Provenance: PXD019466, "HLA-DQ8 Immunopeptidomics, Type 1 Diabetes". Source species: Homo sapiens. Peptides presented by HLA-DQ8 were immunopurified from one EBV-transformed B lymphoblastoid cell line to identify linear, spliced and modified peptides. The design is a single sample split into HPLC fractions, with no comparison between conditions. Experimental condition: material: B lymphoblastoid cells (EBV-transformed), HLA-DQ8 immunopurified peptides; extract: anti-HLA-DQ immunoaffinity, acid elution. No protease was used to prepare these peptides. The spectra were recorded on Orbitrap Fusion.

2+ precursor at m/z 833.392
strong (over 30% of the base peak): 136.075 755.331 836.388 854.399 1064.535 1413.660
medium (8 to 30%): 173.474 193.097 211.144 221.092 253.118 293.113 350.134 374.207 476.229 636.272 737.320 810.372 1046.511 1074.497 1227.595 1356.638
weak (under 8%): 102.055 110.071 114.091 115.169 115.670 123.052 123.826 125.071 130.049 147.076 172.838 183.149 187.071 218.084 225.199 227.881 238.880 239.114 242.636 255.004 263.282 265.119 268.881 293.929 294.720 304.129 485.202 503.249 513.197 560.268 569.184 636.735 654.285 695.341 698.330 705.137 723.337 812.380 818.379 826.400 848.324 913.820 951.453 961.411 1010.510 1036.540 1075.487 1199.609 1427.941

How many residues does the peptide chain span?
It contains 16 residues.

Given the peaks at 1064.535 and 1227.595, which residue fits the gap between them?
The gap amounts to 163.060; the matching residue is tyrosine (Y) at residue mass 163.063.

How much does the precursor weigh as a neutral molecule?
The m/z less the proton mass (1.00728), all multiplied by 2, is 1664.769 Da.

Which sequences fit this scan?
SGDGVTHTVPIYEGYA
Reliability: almost certain

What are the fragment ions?
* 253.12 = y_2 +YA
* 812.38 = y_7
* 654.29 = b_7
* 755.33 = b_8 +T
* 854.40 = b_9 +V
* 951.45 = b_10 +P
* 476.23 = b_10^2
* 1064.54 = b_11 +I
* 1227.60 = b_12 +Y
* 1356.64 = b_13 +E
* 1413.66 = b_14 +G
* 636.27 = b_7-H2O
* 737.32 = b_8-H2O
* 836.39 = b_9-H2O
* 698.33 = b_14-H2O^2
* 826.40 = a_9
* 1036.54 = a_11
* 1199.61 = a_12
* 183.15 = internal PI-CO
* 187.07 = internal EG
* 193.10 = internal GY-CO
* 211.14 = internal PI
* 221.09 = internal GY
* 239.11 = internal TH
* 265.12 = internal YE-CO
* 293.11 = internal YE
* 350.13 = internal YEG
* 374.21 = internal PIY
* 503.25 = internal PIYE
* 513.20 = internal YEGY
* 560.27 = internal PIYEG
* 723.34 = internal PIYEGY
* 102.06 = imm E
* 110.07 = imm H
* 136.08 = imm Y

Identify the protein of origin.
Actin, cytoplasmic 2 (ACTG1, P63261), residues 155 to 170 (other genes whose proteins hold it: 1).

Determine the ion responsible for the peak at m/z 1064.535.
m/z 1064.535, ion b_11, the first 11 residues (SGDGVTHTVPI), charge 1+.

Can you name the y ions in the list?
y2 and y7.